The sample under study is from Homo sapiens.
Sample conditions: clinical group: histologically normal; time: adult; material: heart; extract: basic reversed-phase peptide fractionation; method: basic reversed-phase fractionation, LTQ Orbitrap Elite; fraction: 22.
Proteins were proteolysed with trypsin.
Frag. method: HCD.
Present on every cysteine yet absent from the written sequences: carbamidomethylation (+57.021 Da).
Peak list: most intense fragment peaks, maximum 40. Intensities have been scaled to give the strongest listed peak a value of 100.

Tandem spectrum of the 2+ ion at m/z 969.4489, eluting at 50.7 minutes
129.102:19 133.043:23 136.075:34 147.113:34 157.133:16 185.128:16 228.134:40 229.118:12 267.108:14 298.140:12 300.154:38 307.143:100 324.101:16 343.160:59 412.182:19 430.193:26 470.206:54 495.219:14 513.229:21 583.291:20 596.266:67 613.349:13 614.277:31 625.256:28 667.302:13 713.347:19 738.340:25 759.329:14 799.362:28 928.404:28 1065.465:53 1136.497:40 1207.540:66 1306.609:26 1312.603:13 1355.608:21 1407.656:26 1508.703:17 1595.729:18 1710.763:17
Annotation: 129.10 [y1-H2O], 133.04 [C(cam) immonium], 136.08 [Y immonium], 147.11 [y1], 228.13 [b2], 229.12 [int LD], 267.11 [int HE], 307.14 [y2], 324.10 [int YC], 343.16 [b3], 412.18 [b4-H2O], 430.19 [b4], 470.21 [y3], 513.23 [b5-H2O], 583.29 [y4], 614.28 [b6-H2O], 713.35 [b7-H2O], 799.36 [y6], 928.40 [y7], 1065.47 [y8], 1136.50 [y9], 1207.54 [y10], 1306.61 [y11], 1355.61 [b13], 1407.66 [y12], 1508.70 [y13], 1595.73 [y14], 1710.76 [y15]
Putative peptide: [Carbamyl]-ALDSTTVAAHESEIYCK [99%]
Chemical formula: C81H128N22O31S
Share of listed intensity explained: 77%
Source protein: Cysteine and glycine-rich protein 3 (CSRP3, P50461)
Location: 43-59
Measured neutral mass: 1936.883 Da